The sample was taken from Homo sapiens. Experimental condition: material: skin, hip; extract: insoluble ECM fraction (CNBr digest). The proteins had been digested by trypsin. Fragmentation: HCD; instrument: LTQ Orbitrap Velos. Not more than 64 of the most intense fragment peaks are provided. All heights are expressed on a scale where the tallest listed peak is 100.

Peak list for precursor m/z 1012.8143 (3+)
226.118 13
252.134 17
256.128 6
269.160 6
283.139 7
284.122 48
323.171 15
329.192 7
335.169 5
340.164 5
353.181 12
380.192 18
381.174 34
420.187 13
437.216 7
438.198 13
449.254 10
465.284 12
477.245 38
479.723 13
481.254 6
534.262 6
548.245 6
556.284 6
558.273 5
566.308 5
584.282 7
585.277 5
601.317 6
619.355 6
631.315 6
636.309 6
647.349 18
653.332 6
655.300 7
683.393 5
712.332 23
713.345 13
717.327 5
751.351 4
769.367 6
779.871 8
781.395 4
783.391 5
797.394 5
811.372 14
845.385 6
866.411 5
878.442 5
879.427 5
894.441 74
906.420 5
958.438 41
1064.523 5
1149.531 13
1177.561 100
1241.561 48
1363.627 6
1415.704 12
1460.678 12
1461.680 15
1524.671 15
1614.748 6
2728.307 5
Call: GLPGPPGAPGPQGFQGPPGEPGEP[+15.9949]GASGPM[+15.9949]GPR, probability 30% / GLPGPPGAPGPQGFQGPPGEPGEP[+15.9949]GASGP[+15.9949]MGPR, probability 10% / something unlisted, probability 60%
Positional isomers that this scan does not fully resolve.
Peak annotations, taking the likeliest candidate: 226.118: int. PGA; 252.134: int. PGP; 283.139: int. GPQ; 284.122: int. PGE; 323.171: int. PPGA; 329.192: y3; 380.192: int. PGPQ; 381.174: int. PPGE; 437.216: int. PGPQG; 438.198: int. PGEPG; 477.245: int. PGPPGA; 479.723: y10^2+; 584.282: int. PGPQGF; 619.355: a8; 647.349: b8; 653.332: y7-CH4SO; 717.327: y7; 781.395: y9-CH4SO; 811.372: y17^2+; 845.385: y9; 894.441: y10-CH4SO; 958.438: y10; 1177.561: y13-CH4SO; 1241.561: y13; 1363.627: y15-CH4SO; 1415.704: b16; 1460.678: y16-CH4SO; 1461.680: y16-CH4SO M+1; 1524.671: y16; 1614.748: y18-CH4SO